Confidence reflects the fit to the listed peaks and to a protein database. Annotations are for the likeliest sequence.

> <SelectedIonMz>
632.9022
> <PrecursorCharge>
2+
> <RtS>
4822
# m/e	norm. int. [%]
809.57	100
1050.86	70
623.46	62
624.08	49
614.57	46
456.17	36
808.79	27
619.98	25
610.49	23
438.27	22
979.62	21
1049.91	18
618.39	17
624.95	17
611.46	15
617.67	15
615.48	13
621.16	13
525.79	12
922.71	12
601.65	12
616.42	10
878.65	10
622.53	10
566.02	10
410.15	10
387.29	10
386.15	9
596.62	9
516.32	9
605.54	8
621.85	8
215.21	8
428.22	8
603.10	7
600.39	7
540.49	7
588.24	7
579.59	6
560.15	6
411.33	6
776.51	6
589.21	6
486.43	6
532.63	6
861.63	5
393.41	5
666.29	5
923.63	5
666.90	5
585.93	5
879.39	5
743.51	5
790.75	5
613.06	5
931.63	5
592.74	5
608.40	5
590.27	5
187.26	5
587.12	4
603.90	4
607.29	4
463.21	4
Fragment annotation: 387.29 -> y3 +AYK(+6.02); 486.43 -> y4 +V; 809.57 -> y7 +PLL; 922.71 -> y8 +L; 979.62 -> y9 +G; 1050.86 -> y10 +A; 525.79 -> y10(2+); 215.21 -> b2 +TL; 456.17 -> b5 +AGL; 666.29 -> b7 +PL; 878.65 -> b9 +LV; 438.27 -> b5-H2O; 931.63 -> b10-H2O; 187.26 -> a2; 428.22 -> a5; 623.46 -> parent-H2O(2+); 923.63 -> y8 isotope
Likeliest peptide: TLAGLPLLVAYK(+6.02)
Confidence in the match: high, 99%
Mods: a heavy SILAC label on K12
Theoretical neutral mass: 1263.7898 Da
Source protein: Eukaryotic translation initiation factor 5B (Eif5b, Q05D44)
Protein's organism: Mus musculus
Order taken from the database: T1-L2, P6-L7, A10-K12

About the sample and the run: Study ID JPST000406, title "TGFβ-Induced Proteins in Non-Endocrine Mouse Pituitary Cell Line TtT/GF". The sample was sourced from Mus musculus. The sample: strain: TtT/GF; material: cultured cells; silac mix: vehicle (light) and SB431542 TGFβ receptor I inhibitor (heavy); fraction: fraction 19. For digestion, trypsin was used. Which instrument? LTQ Orbitrap. Fragment m/z values are accurate only to about 0.5.